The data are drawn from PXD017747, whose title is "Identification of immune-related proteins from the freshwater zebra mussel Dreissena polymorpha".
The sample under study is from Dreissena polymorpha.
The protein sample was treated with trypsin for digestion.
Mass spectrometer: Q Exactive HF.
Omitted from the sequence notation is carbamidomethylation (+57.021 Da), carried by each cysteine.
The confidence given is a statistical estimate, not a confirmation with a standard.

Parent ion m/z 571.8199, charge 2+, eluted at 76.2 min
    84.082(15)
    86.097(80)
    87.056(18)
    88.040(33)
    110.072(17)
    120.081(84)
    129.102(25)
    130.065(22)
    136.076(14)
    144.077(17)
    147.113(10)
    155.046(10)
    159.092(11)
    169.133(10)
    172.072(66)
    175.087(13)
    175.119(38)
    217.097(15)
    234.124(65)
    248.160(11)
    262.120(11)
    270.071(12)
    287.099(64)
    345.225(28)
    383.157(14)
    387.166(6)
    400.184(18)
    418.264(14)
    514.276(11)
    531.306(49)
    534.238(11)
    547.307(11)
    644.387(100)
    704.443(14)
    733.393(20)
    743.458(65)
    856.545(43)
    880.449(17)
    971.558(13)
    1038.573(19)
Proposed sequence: NGDLVIWGIR
Certainty: firm, 99%
Not ruled out: nothing close
Formula: C52H83N15O14; Calculated monoisotopic mass: 1141.6244 Da; Intensity explained: 62%; Bonds covered: 7 of 9; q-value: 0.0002; Stretches of unproven order: N1-G2, G8-I9
Fragment ions: 86.097 is imm. L/I; 87.056 is a1; 88.040 is imm. D; 144.077 is a2; 155.046 is b2-NH3; 159.092 is imm. W; 172.072 is b2; 175.119 is y1; 270.071 is b3-NH3; 287.099 is b3; 345.225 is y3; 383.157 is b4-NH3; 400.184 is b4; 514.276 is y4-NH3; 531.306 is y4; 644.387 is y5; 743.458 is y6; 856.545 is y7; 971.558 is y8